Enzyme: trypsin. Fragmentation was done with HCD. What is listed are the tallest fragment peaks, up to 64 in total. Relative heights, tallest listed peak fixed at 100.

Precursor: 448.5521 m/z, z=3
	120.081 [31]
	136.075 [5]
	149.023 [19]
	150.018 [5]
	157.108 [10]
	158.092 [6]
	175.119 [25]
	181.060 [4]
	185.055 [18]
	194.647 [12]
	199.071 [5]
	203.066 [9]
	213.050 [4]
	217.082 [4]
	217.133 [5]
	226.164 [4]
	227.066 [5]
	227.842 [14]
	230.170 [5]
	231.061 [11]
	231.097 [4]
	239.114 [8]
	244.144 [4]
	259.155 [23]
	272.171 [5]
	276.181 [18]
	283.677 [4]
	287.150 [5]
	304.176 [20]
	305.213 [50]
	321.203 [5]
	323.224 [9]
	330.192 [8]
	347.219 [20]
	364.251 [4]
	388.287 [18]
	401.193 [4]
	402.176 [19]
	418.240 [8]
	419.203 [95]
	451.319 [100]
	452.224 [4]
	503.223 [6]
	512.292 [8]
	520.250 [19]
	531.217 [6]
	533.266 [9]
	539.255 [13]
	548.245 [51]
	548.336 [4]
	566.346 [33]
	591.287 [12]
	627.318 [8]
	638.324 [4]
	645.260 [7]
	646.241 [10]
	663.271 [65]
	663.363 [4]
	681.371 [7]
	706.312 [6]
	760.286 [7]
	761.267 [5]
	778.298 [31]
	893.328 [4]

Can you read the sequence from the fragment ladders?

The neutral mass of the precursor (m/z 448.5521, 3+) is 1342.634 Da.

From a start of water plus a proton (19.018), the y ions read from the C-terminal end:
y1 451.319: +432.301 = K(+304.21)
y2 566.346: +115.027 = D
y3 681.371: +115.025 = D
End of the y ladder to MH+: 662.27 = a gap, left open

The b series goes from the N-terminus, and its starting value is a proton (1.007):
b2 304.176: +303.169 = tentatively F + R, order unknown
b3 419.203: +115.027 = D
b4 548.245: +129.042 = E
b5 663.271: +115.026 = D
b6 778.298: +115.027 = D
b7 893.328: +115.030 = D
From the final b ion to the full peptide (MH+, water subtracted): 432.30 = K(+304.21)

Putting the steps together: <303.169>DEDDDK(tmtpro). This is not a full sequence.

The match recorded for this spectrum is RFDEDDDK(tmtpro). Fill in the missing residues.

- RF: calculated 303.170, observed 303.169
Total: 1342.633 Da calculated, 1342.634 Da from the precursor.

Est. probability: 99%
Ion assignments: 451.319 = y1 | 419.203 = b3 | 663.271 = b5 | 548.245 = b4 | 305.213 = tag ion | 566.346 = y2 | 778.298 = b6 | 120.081 = F immonium | 304.176 = b2 | 402.176 = b3-NH3 | 520.250 = a4 | 276.181 = a2 | 231.061 = int. DD | 646.241 = b5-NH3 | 203.066 = int. DD-CO | 681.371 = y3 | 760.286 = b6-H2O | 645.260 = b5-H2O | 531.217 = b4-NH3 | 761.267 = b6-NH3 | 287.150 = b2-NH3 | 226.164 = y1^2 | 548.336 = y2-H2O | 663.363 = y3-H2O | 283.677 = y2^2 | 893.328 = b7 | 401.193 = b3-H2O